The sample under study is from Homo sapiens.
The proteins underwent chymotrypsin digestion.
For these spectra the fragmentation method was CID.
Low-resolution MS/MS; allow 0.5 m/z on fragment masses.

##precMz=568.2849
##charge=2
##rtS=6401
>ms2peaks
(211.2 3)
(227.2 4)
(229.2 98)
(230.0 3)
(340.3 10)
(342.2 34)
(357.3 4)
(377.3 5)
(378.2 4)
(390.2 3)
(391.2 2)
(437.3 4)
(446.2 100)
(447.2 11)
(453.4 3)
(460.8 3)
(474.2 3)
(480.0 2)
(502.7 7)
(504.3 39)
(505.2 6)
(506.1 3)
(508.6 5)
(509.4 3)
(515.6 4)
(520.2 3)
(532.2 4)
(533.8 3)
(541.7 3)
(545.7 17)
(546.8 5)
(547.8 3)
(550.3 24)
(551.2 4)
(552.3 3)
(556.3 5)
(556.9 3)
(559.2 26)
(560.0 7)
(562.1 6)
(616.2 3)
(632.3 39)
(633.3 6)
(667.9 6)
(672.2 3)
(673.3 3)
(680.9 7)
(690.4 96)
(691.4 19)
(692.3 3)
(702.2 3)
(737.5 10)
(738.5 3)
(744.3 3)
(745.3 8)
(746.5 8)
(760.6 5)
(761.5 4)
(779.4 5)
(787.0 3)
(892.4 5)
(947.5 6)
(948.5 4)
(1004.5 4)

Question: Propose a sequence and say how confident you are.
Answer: DKIFWPC(+57.02)GL
Conf.: secure, 99%

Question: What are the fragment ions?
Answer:
ion	m/z
b2-17	227.2
b3-17	340.3
b3	357.3
y4	446.2
y4 M+1	447.2
b4	504.3
b4 M+1	505.2
prec-18(2+)	559.2
y5	632.3
y5 M+1	633.3
b5-17	673.3
b5	690.4
b5 M+1	691.4
y6	779.4
y7	892.4
b7	947.5
b7 M+1	948.5
b8	1004.5

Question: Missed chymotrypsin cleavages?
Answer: It contains 1, located after F4.

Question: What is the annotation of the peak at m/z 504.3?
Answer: The peak at m/z 504.3 comes from b4, that is, the first 4 residues (DKIF), charge 1+.

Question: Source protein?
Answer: Low-density lipoprotein receptor-related protein 2 (LRP2, P98164), residues 1595 to 1603.

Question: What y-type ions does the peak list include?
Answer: y4, y5, y6 and y7.